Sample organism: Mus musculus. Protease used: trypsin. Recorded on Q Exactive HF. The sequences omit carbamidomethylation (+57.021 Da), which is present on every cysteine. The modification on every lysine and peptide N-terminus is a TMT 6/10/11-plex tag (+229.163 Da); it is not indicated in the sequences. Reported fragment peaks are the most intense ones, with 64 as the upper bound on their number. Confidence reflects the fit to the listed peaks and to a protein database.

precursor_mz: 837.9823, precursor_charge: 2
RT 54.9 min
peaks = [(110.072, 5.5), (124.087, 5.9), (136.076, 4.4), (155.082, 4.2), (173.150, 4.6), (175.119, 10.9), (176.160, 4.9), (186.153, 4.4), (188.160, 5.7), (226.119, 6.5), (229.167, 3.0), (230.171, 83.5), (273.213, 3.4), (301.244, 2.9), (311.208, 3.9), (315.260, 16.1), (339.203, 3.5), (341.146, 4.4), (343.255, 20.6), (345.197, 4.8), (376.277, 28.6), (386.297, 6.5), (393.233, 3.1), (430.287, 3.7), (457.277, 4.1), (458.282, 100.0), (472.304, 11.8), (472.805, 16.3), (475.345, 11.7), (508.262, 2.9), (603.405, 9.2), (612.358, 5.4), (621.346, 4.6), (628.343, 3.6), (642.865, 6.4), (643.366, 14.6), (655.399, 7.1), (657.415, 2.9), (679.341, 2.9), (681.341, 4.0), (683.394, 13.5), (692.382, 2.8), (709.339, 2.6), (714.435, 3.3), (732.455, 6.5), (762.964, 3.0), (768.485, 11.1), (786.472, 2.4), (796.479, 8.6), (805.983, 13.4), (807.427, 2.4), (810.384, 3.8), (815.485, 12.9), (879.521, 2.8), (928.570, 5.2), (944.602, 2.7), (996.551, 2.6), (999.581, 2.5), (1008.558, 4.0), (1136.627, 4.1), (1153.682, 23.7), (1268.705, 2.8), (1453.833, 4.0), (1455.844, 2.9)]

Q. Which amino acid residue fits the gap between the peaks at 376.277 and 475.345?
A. It works out to 99.068, which fits valine (V) (residue mass 99.068).

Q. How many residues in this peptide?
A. Its length is 11 residues.

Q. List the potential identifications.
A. LDPGAIM[Oxidation]EQVK [confident, 99%]

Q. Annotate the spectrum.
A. {"226.119": "internal-PGA", "230.171": "tag ion", "315.260": "a1", "339.203": "internal-PGAI", "341.146": "internal-DPGA", "343.255": "b1", "376.277": "y1", "430.287": "a2", "458.282": "b2", "475.345": "y2", "603.405": "y3", "612.358": "b4", "655.399": "a5", "683.394": "b5", "714.435": "y4-H2O", "732.455": "y4", "768.485": "a6", "796.479": "b6", "805.983": "p-CH4SO++", "815.485": "y5-CH4SO", "879.521": "b7-CH4SO", "928.570": "y6-CH4SO", "1008.558": "b8-CH4SO", "1153.682": "y9-CH4SO", "1268.705": "y10-CH4SO"}

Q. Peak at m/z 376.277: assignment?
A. The signal at m/z 376.277 corresponds to y1, namely the last residue (K), charge 1+.

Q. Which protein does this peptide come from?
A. Mitochondrial import inner membrane translocase subunit Tim13 (Timm13, P62075), residues 17 to 27.